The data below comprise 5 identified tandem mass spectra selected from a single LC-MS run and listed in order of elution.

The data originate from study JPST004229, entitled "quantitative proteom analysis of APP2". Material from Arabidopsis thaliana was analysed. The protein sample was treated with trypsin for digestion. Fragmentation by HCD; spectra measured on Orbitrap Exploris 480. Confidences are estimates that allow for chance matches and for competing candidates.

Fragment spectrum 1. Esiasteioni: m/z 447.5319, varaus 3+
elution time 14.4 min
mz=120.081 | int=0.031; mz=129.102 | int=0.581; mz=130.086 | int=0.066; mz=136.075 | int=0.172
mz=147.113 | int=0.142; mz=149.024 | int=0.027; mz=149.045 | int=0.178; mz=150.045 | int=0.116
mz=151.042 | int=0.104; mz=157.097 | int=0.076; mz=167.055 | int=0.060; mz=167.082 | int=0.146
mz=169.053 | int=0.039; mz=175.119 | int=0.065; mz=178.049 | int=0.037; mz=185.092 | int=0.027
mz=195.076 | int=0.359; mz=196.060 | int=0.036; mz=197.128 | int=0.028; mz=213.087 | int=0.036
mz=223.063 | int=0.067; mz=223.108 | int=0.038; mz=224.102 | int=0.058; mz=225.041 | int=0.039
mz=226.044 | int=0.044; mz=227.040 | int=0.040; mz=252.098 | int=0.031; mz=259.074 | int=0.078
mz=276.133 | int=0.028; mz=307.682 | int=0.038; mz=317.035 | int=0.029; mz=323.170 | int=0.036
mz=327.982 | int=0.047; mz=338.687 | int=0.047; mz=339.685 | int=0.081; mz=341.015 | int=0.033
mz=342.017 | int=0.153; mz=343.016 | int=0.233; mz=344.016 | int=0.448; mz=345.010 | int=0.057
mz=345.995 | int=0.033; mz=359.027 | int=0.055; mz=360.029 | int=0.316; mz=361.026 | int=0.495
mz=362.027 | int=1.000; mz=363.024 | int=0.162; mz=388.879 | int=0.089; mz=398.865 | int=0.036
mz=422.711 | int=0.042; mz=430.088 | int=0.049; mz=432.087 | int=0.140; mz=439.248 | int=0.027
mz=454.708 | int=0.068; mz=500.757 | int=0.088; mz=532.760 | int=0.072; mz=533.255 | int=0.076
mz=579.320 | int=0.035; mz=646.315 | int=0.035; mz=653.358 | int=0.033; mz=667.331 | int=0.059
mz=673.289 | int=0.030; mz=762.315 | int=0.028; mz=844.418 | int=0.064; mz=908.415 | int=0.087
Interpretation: EM(+15.99)GVDDDRLM(+15.99)K
Reliability: 90%
Also possible: none
Modified residues: oxidation on M2 and oxidation on M10 | Monoisotopic mass: 1339.5748 Da | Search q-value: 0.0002
Ion assignments:
mz=120.081 | int=0.031 | ion=?; mz=129.102 | int=0.581 | ion=y1-H2O; mz=130.086 | int=0.066 | ion=y1-NH3; mz=136.075 | int=0.172 | ion=?
mz=147.113 | int=0.142 | ion=y1; mz=149.024 | int=0.027 | ion=?; mz=149.045 | int=0.178 | ion=?; mz=150.045 | int=0.116 | ion=?
mz=151.042 | int=0.104 | ion=?; mz=157.097 | int=0.076 | ion=?; mz=167.055 | int=0.060 | ion=?; mz=167.082 | int=0.146 | ion=?
mz=169.053 | int=0.039 | ion=?; mz=175.119 | int=0.065 | ion=?; mz=178.049 | int=0.037 | ion=?; mz=185.092 | int=0.027 | ion=?
mz=195.076 | int=0.359 | ion=?; mz=196.060 | int=0.036 | ion=?; mz=197.128 | int=0.028 | ion=?; mz=213.087 | int=0.036 | ion=b2-CH4SO
mz=223.063 | int=0.067 | ion=?; mz=223.108 | int=0.038 | ion=?; mz=224.102 | int=0.058 | ion=?; mz=225.041 | int=0.039 | ion=?
mz=226.044 | int=0.044 | ion=?; mz=227.040 | int=0.040 | ion=?; mz=252.098 | int=0.031 | ion=?; mz=259.074 | int=0.078 | ion=b2-H2O
mz=276.133 | int=0.028 | ion=?; mz=307.682 | int=0.038 | ion=y5-CH4SO++; mz=317.035 | int=0.029 | ion=?; mz=323.170 | int=0.036 | ion=?
mz=327.982 | int=0.047 | ion=?; mz=338.687 | int=0.047 | ion=?; mz=339.685 | int=0.081 | ion=y5++; mz=341.015 | int=0.033 | ion=?
mz=342.017 | int=0.153 | ion=?; mz=343.016 | int=0.233 | ion=?; mz=344.016 | int=0.448 | ion=?; mz=345.010 | int=0.057 | ion=?
mz=345.995 | int=0.033 | ion=?; mz=359.027 | int=0.055 | ion=?; mz=360.029 | int=0.316 | ion=?; mz=361.026 | int=0.495 | ion=?
mz=362.027 | int=1.000 | ion=?; mz=363.024 | int=0.162 | ion=?; mz=388.879 | int=0.089 | ion=?; mz=398.865 | int=0.036 | ion=?
mz=422.711 | int=0.042 | ion=y7-CH4SO++; mz=430.088 | int=0.049 | ion=?; mz=432.087 | int=0.140 | ion=?; mz=439.248 | int=0.027 | ion=?
mz=454.708 | int=0.068 | ion=y7++; mz=500.757 | int=0.088 | ion=y9-CH4SO++; mz=532.760 | int=0.072 | ion=y9++; mz=533.255 | int=0.076 | ion=?
mz=579.320 | int=0.035 | ion=?; mz=646.315 | int=0.035 | ion=?; mz=653.358 | int=0.033 | ion=?; mz=667.331 | int=0.059 | ion=?
mz=673.289 | int=0.030 | ion=?; mz=762.315 | int=0.028 | ion=?; mz=844.418 | int=0.064 | ion=y7-CH4SO; mz=908.415 | int=0.087 | ion=y7

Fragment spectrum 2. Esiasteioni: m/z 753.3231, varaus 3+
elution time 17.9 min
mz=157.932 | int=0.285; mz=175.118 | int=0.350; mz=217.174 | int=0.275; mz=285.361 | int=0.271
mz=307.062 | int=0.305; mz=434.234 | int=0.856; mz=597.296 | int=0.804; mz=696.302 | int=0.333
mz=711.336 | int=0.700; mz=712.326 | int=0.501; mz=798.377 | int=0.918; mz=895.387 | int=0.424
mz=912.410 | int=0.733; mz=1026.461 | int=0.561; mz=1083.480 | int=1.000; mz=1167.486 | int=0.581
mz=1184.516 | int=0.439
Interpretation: ANM(+15.99)HELGM(+15.99)GTTGNNSNYGTTR
Reliability: 90%
Also possible: none
Modified residues: oxidation on M3 and oxidation on M8 | Monoisotopic mass: 2256.9488 Da | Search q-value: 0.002
Ion assignments:
mz=157.932 | int=0.285 | ion=?; mz=175.118 | int=0.350 | ion=y1; mz=217.174 | int=0.275 | ion=?; mz=285.361 | int=0.271 | ion=?
mz=307.062 | int=0.305 | ion=?; mz=434.234 | int=0.856 | ion=y4; mz=597.296 | int=0.804 | ion=y5; mz=696.302 | int=0.333 | ion=?
mz=711.336 | int=0.700 | ion=y6; mz=712.326 | int=0.501 | ion=?; mz=798.377 | int=0.918 | ion=y7; mz=895.387 | int=0.424 | ion=y8-NH3
mz=912.410 | int=0.733 | ion=y8; mz=1026.461 | int=0.561 | ion=y9; mz=1083.480 | int=1.000 | ion=y10; mz=1167.486 | int=0.581 | ion=y11-NH3
mz=1184.516 | int=0.439 | ion=y11

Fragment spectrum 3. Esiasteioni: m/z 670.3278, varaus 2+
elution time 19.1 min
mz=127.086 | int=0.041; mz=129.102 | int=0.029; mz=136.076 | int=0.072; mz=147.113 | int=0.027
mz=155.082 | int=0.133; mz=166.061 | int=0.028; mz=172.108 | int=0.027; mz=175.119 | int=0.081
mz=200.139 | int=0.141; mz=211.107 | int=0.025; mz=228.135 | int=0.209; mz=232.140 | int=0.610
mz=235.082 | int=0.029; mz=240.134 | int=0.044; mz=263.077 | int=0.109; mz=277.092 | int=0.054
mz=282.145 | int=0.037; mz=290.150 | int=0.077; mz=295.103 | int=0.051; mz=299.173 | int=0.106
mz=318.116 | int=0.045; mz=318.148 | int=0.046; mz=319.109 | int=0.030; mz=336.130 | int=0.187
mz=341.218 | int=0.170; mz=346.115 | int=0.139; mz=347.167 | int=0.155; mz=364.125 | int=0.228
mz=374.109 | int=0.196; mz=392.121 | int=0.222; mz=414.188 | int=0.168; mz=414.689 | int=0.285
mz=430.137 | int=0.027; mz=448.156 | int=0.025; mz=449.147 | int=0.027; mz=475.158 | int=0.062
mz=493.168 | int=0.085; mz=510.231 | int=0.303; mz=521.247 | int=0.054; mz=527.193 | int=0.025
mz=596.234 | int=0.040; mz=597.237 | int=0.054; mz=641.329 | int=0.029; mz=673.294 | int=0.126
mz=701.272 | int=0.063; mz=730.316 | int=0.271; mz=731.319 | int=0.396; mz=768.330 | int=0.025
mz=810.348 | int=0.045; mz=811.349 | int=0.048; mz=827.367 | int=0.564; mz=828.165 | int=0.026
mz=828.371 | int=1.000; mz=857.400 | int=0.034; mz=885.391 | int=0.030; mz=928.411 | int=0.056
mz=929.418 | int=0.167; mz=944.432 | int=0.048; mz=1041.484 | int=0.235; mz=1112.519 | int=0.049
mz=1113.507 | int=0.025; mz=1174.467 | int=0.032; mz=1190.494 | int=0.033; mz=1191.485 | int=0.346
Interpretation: NLAPSSEGGGEPPK
Reliability: 90%
Also possible: none
Modified residues: none | Monoisotopic mass: 1338.6416 Da | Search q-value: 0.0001
Ion assignments:
mz=127.086 | int=0.041 | ion=?; mz=129.102 | int=0.029 | ion=y1-H2O; mz=136.076 | int=0.072 | ion=?; mz=147.113 | int=0.027 | ion=y1
mz=155.082 | int=0.133 | ion=?; mz=166.061 | int=0.028 | ion=?; mz=172.108 | int=0.027 | ion=?; mz=175.119 | int=0.081 | ion=?
mz=200.139 | int=0.141 | ion=a2; mz=211.107 | int=0.025 | ion=b2-NH3; mz=228.135 | int=0.209 | ion=b2; mz=232.140 | int=0.610 | ion=?
mz=235.082 | int=0.029 | ion=?; mz=240.134 | int=0.044 | ion=?; mz=263.077 | int=0.109 | ion=?; mz=277.092 | int=0.054 | ion=?
mz=282.145 | int=0.037 | ion=b3-NH3; mz=290.150 | int=0.077 | ion=?; mz=295.103 | int=0.051 | ion=?; mz=299.173 | int=0.106 | ion=b3
mz=318.116 | int=0.045 | ion=?; mz=318.148 | int=0.046 | ion=?; mz=319.109 | int=0.030 | ion=?; mz=336.130 | int=0.187 | ion=?
mz=341.218 | int=0.170 | ion=y3; mz=346.115 | int=0.139 | ion=?; mz=347.167 | int=0.155 | ion=?; mz=364.125 | int=0.228 | ion=?
mz=374.109 | int=0.196 | ion=?; mz=392.121 | int=0.222 | ion=?; mz=414.188 | int=0.168 | ion=?; mz=414.689 | int=0.285 | ion=?
mz=430.137 | int=0.027 | ion=?; mz=448.156 | int=0.025 | ion=?; mz=449.147 | int=0.027 | ion=?; mz=475.158 | int=0.062 | ion=?
mz=493.168 | int=0.085 | ion=?; mz=510.231 | int=0.303 | ion=?; mz=521.247 | int=0.054 | ion=y11++; mz=527.193 | int=0.025 | ion=?
mz=596.234 | int=0.040 | ion=?; mz=597.237 | int=0.054 | ion=?; mz=641.329 | int=0.029 | ion=y7; mz=673.294 | int=0.126 | ion=?
mz=701.272 | int=0.063 | ion=?; mz=730.316 | int=0.271 | ion=?; mz=731.319 | int=0.396 | ion=?; mz=768.330 | int=0.025 | ion=?
mz=810.348 | int=0.045 | ion=?; mz=811.349 | int=0.048 | ion=?; mz=827.367 | int=0.564 | ion=?; mz=828.165 | int=0.026 | ion=?
mz=828.371 | int=1.000 | ion=?; mz=857.400 | int=0.034 | ion=y9; mz=885.391 | int=0.030 | ion=?; mz=928.411 | int=0.056 | ion=?
mz=929.418 | int=0.167 | ion=?; mz=944.432 | int=0.048 | ion=y10; mz=1041.484 | int=0.235 | ion=y11; mz=1112.519 | int=0.049 | ion=y12
mz=1113.507 | int=0.025 | ion=?; mz=1174.467 | int=0.032 | ion=?; mz=1190.494 | int=0.033 | ion=?; mz=1191.485 | int=0.346 | ion=?

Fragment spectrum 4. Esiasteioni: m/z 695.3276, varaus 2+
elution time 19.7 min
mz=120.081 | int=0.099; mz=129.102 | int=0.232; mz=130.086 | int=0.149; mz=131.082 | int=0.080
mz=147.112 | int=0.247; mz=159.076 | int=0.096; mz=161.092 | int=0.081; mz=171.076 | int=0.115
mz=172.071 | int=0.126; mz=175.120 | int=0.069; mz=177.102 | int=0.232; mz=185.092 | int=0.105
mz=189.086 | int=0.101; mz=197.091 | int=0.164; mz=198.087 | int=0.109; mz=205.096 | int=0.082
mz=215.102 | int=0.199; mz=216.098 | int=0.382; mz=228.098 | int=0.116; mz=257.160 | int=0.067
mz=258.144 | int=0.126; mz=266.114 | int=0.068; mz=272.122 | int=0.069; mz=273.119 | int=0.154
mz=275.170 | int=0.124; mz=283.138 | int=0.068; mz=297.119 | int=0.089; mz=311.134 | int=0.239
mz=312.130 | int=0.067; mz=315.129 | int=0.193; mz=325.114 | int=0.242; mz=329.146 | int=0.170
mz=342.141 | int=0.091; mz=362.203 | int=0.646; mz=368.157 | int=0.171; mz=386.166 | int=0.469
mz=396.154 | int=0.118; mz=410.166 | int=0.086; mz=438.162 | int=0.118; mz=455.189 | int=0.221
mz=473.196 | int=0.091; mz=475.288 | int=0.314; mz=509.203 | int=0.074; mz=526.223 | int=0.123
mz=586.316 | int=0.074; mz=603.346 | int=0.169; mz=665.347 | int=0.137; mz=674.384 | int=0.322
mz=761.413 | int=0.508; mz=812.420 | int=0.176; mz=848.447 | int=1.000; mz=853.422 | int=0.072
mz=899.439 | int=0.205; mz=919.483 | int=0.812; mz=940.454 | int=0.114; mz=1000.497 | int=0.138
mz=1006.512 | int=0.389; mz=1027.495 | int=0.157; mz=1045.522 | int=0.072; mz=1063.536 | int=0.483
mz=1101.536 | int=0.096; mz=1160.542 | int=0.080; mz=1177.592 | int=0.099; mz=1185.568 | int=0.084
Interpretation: GFGTSSSSSSSSALK
Reliability: 90%
Also possible: none
Modified residues: none | Monoisotopic mass: 1388.6420 Da | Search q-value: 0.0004
Ion assignments:
mz=120.081 | int=0.099 | ion=imm(F); mz=129.102 | int=0.232 | ion=y1-H2O; mz=130.086 | int=0.149 | ion=y1-NH3; mz=131.082 | int=0.080 | ion=?
mz=147.112 | int=0.247 | ion=y1; mz=159.076 | int=0.096 | ion=?; mz=161.092 | int=0.081 | ion=?; mz=171.076 | int=0.115 | ion=?
mz=172.071 | int=0.126 | ion=?; mz=175.120 | int=0.069 | ion=?; mz=177.102 | int=0.232 | ion=a2; mz=185.092 | int=0.105 | ion=?
mz=189.086 | int=0.101 | ion=?; mz=197.091 | int=0.164 | ion=?; mz=198.087 | int=0.109 | ion=?; mz=205.096 | int=0.082 | ion=b2
mz=215.102 | int=0.199 | ion=?; mz=216.098 | int=0.382 | ion=?; mz=228.098 | int=0.116 | ion=?; mz=257.160 | int=0.067 | ion=?
mz=258.144 | int=0.126 | ion=?; mz=266.114 | int=0.068 | ion=?; mz=272.122 | int=0.069 | ion=?; mz=273.119 | int=0.154 | ion=?
mz=275.170 | int=0.124 | ion=?; mz=283.138 | int=0.068 | ion=?; mz=297.119 | int=0.089 | ion=?; mz=311.134 | int=0.239 | ion=?
mz=312.130 | int=0.067 | ion=?; mz=315.129 | int=0.193 | ion=?; mz=325.114 | int=0.242 | ion=?; mz=329.146 | int=0.170 | ion=?
mz=342.141 | int=0.091 | ion=?; mz=362.203 | int=0.646 | ion=?; mz=368.157 | int=0.171 | ion=?; mz=386.166 | int=0.469 | ion=?
mz=396.154 | int=0.118 | ion=?; mz=410.166 | int=0.086 | ion=?; mz=438.162 | int=0.118 | ion=?; mz=455.189 | int=0.221 | ion=?
mz=473.196 | int=0.091 | ion=?; mz=475.288 | int=0.314 | ion=?; mz=509.203 | int=0.074 | ion=?; mz=526.223 | int=0.123 | ion=?
mz=586.316 | int=0.074 | ion=?; mz=603.346 | int=0.169 | ion=?; mz=665.347 | int=0.137 | ion=?; mz=674.384 | int=0.322 | ion=?
mz=761.413 | int=0.508 | ion=?; mz=812.420 | int=0.176 | ion=?; mz=848.447 | int=1.000 | ion=?; mz=853.422 | int=0.072 | ion=y9
mz=899.439 | int=0.205 | ion=?; mz=919.483 | int=0.812 | ion=?; mz=940.454 | int=0.114 | ion=y10; mz=1000.497 | int=0.138 | ion=?
mz=1006.512 | int=0.389 | ion=?; mz=1027.495 | int=0.157 | ion=y11; mz=1045.522 | int=0.072 | ion=?; mz=1063.536 | int=0.483 | ion=?
mz=1101.536 | int=0.096 | ion=?; mz=1160.542 | int=0.080 | ion=?; mz=1177.592 | int=0.099 | ion=?; mz=1185.568 | int=0.084 | ion=y13

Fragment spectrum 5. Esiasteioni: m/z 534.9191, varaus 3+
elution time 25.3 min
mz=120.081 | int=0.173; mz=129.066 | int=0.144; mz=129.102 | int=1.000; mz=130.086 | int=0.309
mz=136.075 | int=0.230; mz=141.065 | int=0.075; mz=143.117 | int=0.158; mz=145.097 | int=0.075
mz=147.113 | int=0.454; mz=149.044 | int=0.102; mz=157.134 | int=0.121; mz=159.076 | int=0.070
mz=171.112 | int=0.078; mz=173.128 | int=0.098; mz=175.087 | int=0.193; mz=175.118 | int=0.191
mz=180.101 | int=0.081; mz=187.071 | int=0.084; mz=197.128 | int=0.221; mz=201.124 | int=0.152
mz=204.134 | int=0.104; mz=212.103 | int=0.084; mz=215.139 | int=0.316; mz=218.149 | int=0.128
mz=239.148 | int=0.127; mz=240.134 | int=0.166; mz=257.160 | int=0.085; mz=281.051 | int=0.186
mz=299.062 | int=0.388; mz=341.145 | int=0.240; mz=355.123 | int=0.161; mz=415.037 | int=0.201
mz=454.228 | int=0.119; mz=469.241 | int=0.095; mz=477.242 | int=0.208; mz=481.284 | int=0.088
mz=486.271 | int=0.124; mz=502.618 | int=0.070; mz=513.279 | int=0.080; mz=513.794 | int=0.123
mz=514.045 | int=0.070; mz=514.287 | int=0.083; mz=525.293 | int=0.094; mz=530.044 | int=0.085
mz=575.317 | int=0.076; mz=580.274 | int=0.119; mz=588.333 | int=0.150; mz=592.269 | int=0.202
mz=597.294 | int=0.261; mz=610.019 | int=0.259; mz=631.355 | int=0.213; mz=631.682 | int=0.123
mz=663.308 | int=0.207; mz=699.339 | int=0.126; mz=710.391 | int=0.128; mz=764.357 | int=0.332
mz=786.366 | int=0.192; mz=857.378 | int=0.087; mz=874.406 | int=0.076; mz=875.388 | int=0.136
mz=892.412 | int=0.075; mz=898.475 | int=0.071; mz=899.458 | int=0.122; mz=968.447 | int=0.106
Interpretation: EGADAIM(+15.99)LSGETAHGK
Reliability: 90%
Also possible: none
Modified residues: oxidation on M7 | Monoisotopic mass: 1601.7355 Da | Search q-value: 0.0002
Ion assignments:
mz=120.081 | int=0.173 | ion=?; mz=129.066 | int=0.144 | ion=?; mz=129.102 | int=1.000 | ion=y1-H2O; mz=130.086 | int=0.309 | ion=y1-NH3
mz=136.075 | int=0.230 | ion=?; mz=141.065 | int=0.075 | ion=?; mz=143.117 | int=0.158 | ion=?; mz=145.097 | int=0.075 | ion=?
mz=147.113 | int=0.454 | ion=y1; mz=149.044 | int=0.102 | ion=?; mz=157.134 | int=0.121 | ion=?; mz=159.076 | int=0.070 | ion=a2
mz=171.112 | int=0.078 | ion=?; mz=173.128 | int=0.098 | ion=?; mz=175.087 | int=0.193 | ion=?; mz=175.118 | int=0.191 | ion=?
mz=180.101 | int=0.081 | ion=?; mz=187.071 | int=0.084 | ion=b2; mz=197.128 | int=0.221 | ion=?; mz=201.124 | int=0.152 | ion=?
mz=204.134 | int=0.104 | ion=y2; mz=212.103 | int=0.084 | ion=?; mz=215.139 | int=0.316 | ion=?; mz=218.149 | int=0.128 | ion=?
mz=239.148 | int=0.127 | ion=?; mz=240.134 | int=0.166 | ion=?; mz=257.160 | int=0.085 | ion=?; mz=281.051 | int=0.186 | ion=?
mz=299.062 | int=0.388 | ion=?; mz=341.145 | int=0.240 | ion=?; mz=355.123 | int=0.161 | ion=b4-H2O; mz=415.037 | int=0.201 | ion=?
mz=454.228 | int=0.119 | ion=?; mz=469.241 | int=0.095 | ion=?; mz=477.242 | int=0.208 | ion=?; mz=481.284 | int=0.088 | ion=?
mz=486.271 | int=0.124 | ion=?; mz=502.618 | int=0.070 | ion=?; mz=513.279 | int=0.080 | ion=y5; mz=513.794 | int=0.123 | ion=?
mz=514.045 | int=0.070 | ion=?; mz=514.287 | int=0.083 | ion=?; mz=525.293 | int=0.094 | ion=?; mz=530.044 | int=0.085 | ion=?
mz=575.317 | int=0.076 | ion=?; mz=580.274 | int=0.119 | ion=?; mz=588.333 | int=0.150 | ion=?; mz=592.269 | int=0.202 | ion=?
mz=597.294 | int=0.261 | ion=?; mz=610.019 | int=0.259 | ion=?; mz=631.355 | int=0.213 | ion=?; mz=631.682 | int=0.123 | ion=?
mz=663.308 | int=0.207 | ion=?; mz=699.339 | int=0.126 | ion=y7; mz=710.391 | int=0.128 | ion=?; mz=764.357 | int=0.332 | ion=?
mz=786.366 | int=0.192 | ion=y8; mz=857.378 | int=0.087 | ion=?; mz=874.406 | int=0.076 | ion=?; mz=875.388 | int=0.136 | ion=?
mz=892.412 | int=0.075 | ion=?; mz=898.475 | int=0.071 | ion=?; mz=899.458 | int=0.122 | ion=y9; mz=968.447 | int=0.106 | ion=?